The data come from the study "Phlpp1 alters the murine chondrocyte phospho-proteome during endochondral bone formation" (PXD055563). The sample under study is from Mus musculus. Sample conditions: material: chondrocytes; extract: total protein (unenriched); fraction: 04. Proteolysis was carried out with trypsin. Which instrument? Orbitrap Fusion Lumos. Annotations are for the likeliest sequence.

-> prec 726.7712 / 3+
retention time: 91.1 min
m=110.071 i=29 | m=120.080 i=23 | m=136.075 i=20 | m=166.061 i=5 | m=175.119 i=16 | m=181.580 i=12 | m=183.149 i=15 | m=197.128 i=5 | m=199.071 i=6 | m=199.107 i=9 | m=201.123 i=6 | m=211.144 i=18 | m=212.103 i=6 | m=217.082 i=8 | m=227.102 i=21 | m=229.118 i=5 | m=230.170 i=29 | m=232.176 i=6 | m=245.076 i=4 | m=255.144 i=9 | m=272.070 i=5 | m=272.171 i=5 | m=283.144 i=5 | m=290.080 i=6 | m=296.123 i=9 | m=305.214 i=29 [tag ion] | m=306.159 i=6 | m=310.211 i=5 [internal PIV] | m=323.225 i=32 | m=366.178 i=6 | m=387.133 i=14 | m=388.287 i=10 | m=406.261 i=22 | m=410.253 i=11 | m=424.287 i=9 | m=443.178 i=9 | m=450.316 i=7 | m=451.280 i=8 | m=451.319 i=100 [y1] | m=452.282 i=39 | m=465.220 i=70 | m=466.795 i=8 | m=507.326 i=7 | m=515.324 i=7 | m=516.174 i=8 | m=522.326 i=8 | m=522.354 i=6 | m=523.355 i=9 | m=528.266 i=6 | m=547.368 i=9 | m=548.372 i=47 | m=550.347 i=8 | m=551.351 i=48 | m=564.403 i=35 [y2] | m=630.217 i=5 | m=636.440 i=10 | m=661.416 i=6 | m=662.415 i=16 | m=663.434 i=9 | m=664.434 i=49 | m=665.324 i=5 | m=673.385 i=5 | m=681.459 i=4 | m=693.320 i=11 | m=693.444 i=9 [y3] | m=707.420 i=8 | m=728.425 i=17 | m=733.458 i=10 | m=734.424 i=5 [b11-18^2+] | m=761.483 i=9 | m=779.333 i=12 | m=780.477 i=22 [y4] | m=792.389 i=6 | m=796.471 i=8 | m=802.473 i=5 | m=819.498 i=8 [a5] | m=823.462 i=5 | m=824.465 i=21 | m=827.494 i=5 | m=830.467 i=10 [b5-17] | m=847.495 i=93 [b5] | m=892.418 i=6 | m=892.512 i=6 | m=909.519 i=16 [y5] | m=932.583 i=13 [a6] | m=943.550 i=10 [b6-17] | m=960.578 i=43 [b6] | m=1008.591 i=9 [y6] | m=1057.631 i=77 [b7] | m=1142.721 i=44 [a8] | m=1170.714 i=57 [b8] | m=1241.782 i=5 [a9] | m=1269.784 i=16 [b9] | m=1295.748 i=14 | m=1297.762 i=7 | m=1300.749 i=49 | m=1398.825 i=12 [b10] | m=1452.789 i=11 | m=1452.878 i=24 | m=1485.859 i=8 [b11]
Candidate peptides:
#1 [TMTpro]-RSLGEIPIVESEIK[TMTpro], probability 0.99
PTMs: a TMTpro tag on the N-terminus and a TMTpro tag on K14 | Elemental formula: C85[13C]14H170N20[15N]4O29 | Mass error: +0.0 ppm | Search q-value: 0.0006 | Species: Mus musculus | Observed mass: 2177.292 Da | Order not shown by the fragments: R1-E5